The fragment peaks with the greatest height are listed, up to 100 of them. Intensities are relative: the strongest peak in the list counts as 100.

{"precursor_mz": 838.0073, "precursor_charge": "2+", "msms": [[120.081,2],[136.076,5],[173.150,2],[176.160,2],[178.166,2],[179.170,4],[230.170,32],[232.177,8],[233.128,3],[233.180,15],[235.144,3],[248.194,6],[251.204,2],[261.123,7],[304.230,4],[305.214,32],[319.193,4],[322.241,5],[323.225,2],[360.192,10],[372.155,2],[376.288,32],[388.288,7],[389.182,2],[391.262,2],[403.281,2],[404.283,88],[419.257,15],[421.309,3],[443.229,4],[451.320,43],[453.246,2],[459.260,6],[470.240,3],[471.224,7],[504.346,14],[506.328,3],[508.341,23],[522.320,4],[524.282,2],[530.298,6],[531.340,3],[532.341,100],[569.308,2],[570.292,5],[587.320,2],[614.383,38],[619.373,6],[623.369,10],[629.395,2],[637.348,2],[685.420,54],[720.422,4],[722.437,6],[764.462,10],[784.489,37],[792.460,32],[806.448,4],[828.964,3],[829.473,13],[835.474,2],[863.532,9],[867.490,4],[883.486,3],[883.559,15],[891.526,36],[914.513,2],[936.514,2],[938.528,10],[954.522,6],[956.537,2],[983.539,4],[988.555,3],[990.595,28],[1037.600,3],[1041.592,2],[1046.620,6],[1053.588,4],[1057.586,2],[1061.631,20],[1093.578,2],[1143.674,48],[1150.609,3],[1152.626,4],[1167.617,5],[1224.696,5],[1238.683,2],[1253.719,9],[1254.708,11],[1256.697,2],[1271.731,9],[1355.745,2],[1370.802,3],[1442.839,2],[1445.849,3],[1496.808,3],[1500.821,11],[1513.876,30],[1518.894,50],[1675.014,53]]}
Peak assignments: imm. Y = 136.076, internal PY-CO = 233.128, internal PY = 261.123, tag ion = 305.214, internal PYV = 360.192, a1 = 376.288, internal QPY = 389.182, b1 = 404.283, y1 = 451.320, internal PYVV = 459.260, a2 = 504.346, internal PYVVA = 530.298, b2 = 532.341, y2 = 614.383, b3 = 629.395, y3 = 685.420, a4 = 764.462, y4 = 784.489, b4 = 792.460, a5 = 863.532, y5 = 883.559, b5 = 891.526, b6 = 990.595, y6 = 1046.620, b7 = 1061.631, y7 = 1143.674, b8 = 1224.696, y8-NH3 = 1254.708, y8 = 1271.731, p = 1675.014
Shortlist:
1. [TMTpro]-VQPYVVAYK[TMTpro] (99%)
Molecular formula: C68[13C]14H129N13[15N]4O19; Calculated monoisotopic mass: 1674.0002 Da; Error: -0.1 ppm; Matched intensity: 65%; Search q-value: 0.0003; Protein: Basigin (BSG, A0A9F2R0T9); Organism: Python bivittatus; Observed mass: 1674.000 Da; Order not shown by the fragments: none

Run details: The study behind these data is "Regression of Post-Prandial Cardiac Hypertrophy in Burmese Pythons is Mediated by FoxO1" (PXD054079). The sample material stems from Python bivittatus. Sample conditions: material: heart ventricle tissue; mixed: pooled feeding timepoints (TMT multiplex). For digestion, trypsin was used. MS used: Q Exactive HF-X. These are deconvoluted peaks, so an ion of higher charge, the precursor included, can appear at its 1+ m/z.